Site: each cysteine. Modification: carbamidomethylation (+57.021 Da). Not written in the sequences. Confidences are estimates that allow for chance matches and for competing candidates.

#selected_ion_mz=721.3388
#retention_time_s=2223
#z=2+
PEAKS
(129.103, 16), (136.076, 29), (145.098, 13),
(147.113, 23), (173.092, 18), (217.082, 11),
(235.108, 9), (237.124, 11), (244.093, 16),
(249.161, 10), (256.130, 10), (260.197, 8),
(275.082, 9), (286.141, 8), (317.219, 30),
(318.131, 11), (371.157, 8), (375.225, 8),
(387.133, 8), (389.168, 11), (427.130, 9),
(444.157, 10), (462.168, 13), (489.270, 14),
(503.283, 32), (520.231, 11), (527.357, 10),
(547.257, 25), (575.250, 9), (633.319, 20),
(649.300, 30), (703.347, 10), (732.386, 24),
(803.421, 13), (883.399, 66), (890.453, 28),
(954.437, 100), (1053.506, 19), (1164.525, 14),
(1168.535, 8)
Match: ATTDVAYACNLDK (99%)
PTMs: only the fixed ones; Molecular formula: C60H96N16O23S; Precursor mass error: +5.2 ppm; Bonds covered: 9 of 12; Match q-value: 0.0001; Protein match: Flagellar hook protein FlgE (flgE, Q56326); Residues: 170-182; Measured neutral mass: 1440.663 Da
Ions assigned:
| m/z | ion |
|---|---|
| 129.103 | y1-H2O+ |
| 136.076 | immonium Y |
| 145.098 | a2+ |
| 147.113 | y1+ |
| 173.092 | b2+ |
| 217.082 | internal-TD |
| 235.108 | internal-AY |
| 256.130 | b3-H2O+ |
| 275.082 | internal-CN |
| 286.141 | internal-DVA |
| 318.131 | internal-TTD |
| 371.157 | b4-H2O+ |
| 375.225 | y3+ |
| 389.168 | b4+ |
| 489.270 | y4+ |
| 649.300 | y5+ |
| 883.399 | y7+ |
| 954.437 | y8+ |
| 1053.506 | y9+ |
| 1168.535 | y10+ |
Likely interfering peptide: LYNCSAVICQGR (2+), giving y4+ 520.231, y5+ 633.319, y6+ 732.386, y7+ 803.421, y8+ 890.453, y10+ 1164.525

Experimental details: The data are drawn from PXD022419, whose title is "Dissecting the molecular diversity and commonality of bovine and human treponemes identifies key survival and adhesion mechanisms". The sample: organism: Treponema phagedenis; material: cell pellet. The enzyme used for digestion was trypsin. Spectra were acquired on Q Exactive.